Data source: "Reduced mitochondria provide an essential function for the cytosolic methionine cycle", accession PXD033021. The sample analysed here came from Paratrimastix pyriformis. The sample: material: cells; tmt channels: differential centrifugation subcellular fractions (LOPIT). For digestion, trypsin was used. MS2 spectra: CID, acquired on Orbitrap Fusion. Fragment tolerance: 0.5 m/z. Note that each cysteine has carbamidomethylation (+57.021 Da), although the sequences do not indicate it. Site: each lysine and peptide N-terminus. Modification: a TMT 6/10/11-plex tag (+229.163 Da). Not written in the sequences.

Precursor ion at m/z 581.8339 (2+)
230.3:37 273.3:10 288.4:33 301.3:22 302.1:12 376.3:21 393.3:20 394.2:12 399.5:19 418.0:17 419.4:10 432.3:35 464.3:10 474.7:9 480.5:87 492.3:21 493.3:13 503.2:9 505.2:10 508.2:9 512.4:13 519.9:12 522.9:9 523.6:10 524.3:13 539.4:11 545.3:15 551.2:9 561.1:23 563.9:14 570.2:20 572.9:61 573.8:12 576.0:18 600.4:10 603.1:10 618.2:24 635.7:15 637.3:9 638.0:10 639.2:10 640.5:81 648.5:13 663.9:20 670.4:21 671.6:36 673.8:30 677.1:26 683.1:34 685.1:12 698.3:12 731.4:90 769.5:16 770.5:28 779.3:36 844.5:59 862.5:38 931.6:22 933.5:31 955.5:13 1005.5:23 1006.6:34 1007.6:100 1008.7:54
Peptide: AMWLISGR
Conf.: almost certain
Elemental formula: C50[13C]4H88N13[15N]O12S
Matched intensity: 25%
Protein: Ubiquitinconjugating enzyme subfamily protein (PAPYR_6789, A0ABQ8UK41)
Residues: 381-388
Species: Paratrimastix pyriformis
Peptide ends: one end was not made by the enzyme
Residues the ladder does not order: G7-R8
Labelled peaks: {"545.3": "y5", "731.4": "y6", "862.5": "y7", "301.3": "b1", "618.2": "b3", "844.5": "b5", "931.6": "b6", "600.4": "b3-H2O", "273.3": "a1 or y5++", "432.3": "y4 or b2", "572.9": "precursor-H2O++"}